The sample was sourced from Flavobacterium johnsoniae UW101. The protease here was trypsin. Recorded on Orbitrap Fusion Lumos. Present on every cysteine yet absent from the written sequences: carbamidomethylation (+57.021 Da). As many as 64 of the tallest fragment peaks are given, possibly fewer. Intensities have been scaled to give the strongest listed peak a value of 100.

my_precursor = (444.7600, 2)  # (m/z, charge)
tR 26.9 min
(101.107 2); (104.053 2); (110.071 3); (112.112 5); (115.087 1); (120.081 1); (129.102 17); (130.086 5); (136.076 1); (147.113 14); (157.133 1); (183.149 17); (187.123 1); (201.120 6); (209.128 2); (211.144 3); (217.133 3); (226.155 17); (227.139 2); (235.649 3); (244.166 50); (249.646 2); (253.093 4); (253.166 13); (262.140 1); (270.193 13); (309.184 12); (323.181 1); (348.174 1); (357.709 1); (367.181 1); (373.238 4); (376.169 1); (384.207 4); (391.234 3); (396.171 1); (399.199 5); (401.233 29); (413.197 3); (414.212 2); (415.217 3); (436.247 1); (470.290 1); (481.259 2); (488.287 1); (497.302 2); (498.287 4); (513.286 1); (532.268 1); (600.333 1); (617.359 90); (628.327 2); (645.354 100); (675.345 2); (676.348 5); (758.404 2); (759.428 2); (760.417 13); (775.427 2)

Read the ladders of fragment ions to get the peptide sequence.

From precursor m/z 444.7600 and charge 2+, the neutral mass comes to 887.505 Da.

For the y series, read from the C-terminus and start from water plus a proton (19.018):
y1 147.113: +128.095 = K
y2 244.166: +97.053 = P
y3 391.234: +147.068 = F
y4 488.287: +97.053 = P
y6 775.427: +287.140 = a gap that may be M + R, or T + W (this step gives no order)
Final y -> MH+: 113.09 = L/I

b series, N-terminal end first, starting from the mass of a proton (1.007):
b2 270.193: +269.186 = a gap that may be L/I + R (this step gives no order)
b3 401.233: +131.040 = M
b4 498.287: +97.054 = P
b5 645.354: +147.067 = F
From the end of the b ladder to the whole peptide (MH+, less water): 225.15 = a gap that may be K + P (this step gives no order)

Across the two ladders, b 270.193 to the complement of y 775.427: 156.10 = R

Peptide: LRMPFPK | calculated mass: 887.505 Da. The ladders do not distinguish L from I.

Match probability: 0.99
Marked peaks:
| m/z | ion |
|---|---|
| 101.107 | immonium K |
| 104.053 | immonium M |
| 120.081 | immonium F |
| 129.102 | y1-H2O+ |
| 130.086 | y1-NH3+ |
| 147.113 | y1+ |
| 226.155 | y2-H2O+ |
| 227.139 | y2-NH3+ |
| 244.166 | y2+ |
| 249.646 | b4++ |
| 253.166 | b2-NH3+ |
| 270.193 | b2+ |
| 323.181 | b5++ |
| 373.238 | a3+ |
| 376.169 | internal MPF |
| 384.207 | b3-NH3+ |
| 391.234 | y3+ |
| 401.233 | b3+ |
| 436.247 | parent-NH3++ |
| 470.290 | a4+ |
| 481.259 | b4-NH3+ |
| 488.287 | y4+ |
| 498.287 | b4+ |
| 532.268 | internal RMPF |
| 617.359 | a5+ |
| 628.327 | b5-NH3+ |
| 645.354 | b5+ |
| 758.404 | y6-NH3+ |
| 775.427 | y6+ |